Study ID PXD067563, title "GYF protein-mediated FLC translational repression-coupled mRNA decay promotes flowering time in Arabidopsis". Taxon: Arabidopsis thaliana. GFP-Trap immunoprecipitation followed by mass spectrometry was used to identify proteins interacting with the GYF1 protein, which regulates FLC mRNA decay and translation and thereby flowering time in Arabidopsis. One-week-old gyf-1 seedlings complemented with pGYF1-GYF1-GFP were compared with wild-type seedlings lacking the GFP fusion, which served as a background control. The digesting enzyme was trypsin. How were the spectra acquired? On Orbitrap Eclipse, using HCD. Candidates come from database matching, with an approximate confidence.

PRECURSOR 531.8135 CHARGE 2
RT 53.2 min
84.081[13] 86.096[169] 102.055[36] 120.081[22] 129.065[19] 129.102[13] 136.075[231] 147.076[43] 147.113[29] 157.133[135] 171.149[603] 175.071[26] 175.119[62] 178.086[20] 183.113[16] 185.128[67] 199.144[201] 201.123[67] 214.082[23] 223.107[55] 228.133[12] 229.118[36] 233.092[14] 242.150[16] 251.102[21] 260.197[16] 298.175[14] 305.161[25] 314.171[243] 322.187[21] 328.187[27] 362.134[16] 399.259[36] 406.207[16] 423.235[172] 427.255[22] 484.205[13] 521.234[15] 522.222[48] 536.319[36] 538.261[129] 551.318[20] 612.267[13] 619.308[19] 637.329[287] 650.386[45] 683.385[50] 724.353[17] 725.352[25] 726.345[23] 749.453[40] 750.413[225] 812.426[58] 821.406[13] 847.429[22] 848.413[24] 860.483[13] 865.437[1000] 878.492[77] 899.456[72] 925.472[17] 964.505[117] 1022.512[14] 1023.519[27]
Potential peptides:
* ALEVVQYLK | possible
* ALEVVQYIK | possible
Leucine and isoleucine cannot be told apart here.
Peak labels (top candidate): 314.17 -> b3, 136.08 -> Imm-Y, 86.10 -> Imm-L/I, 157.13 -> a2, 878.49 -> y7, 185.13 -> b2, 650.39 -> y5, 749.45 -> y6, 102.06 -> Imm-E, 147.11 -> y1, 328.19 -> internal EVV, 551.32 -> y4, 260.20 -> y2, 129.10 -> y1-H2O, 860.48 -> y7-H2O, 84.08 -> Imm-K-NH3
Probable co-eluting peptide: VVDIVDTFR, charge 2, m/z 532.29; its peaks: 175.12 -> y1, 199.14 -> b2, 322.19 -> y2, 423.24 -> y3, 427.26 -> b4, 538.26 -> y4, 637.33 -> y5, 750.41 -> y6, 865.44 -> y7, 964.51 -> y8